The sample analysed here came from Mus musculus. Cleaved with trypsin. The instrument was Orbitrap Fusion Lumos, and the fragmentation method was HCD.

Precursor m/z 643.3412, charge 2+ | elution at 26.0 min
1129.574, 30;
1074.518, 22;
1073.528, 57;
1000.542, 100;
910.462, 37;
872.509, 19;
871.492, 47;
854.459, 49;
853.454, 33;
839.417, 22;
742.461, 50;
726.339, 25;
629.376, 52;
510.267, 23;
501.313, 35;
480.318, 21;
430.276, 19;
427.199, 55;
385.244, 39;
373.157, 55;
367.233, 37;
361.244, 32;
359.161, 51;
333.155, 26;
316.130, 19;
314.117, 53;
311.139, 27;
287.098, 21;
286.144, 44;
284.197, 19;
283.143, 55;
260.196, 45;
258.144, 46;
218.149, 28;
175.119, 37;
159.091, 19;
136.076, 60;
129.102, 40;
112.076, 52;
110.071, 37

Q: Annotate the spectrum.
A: 175.119 -> y1 +R, 430.276 -> y4 +ALA, 501.313 -> y5 +A, 629.376 -> y6 +Q, 742.461 -> y7 +L, 871.492 -> y8 +E, 1000.542 -> y9 +E, 1129.574 -> y10 +E, 854.459 -> y8-NH3

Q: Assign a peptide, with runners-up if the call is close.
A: REEELQAALAR 90%
Another precursor seems to contribute: HEM[+15.9949]PPHIYAITDTAYR, charge 3, m/z 644.31; its peaks: 510.267 -> y4, 726.339 -> y6, 910.462 -> y8, 1073.528 -> y9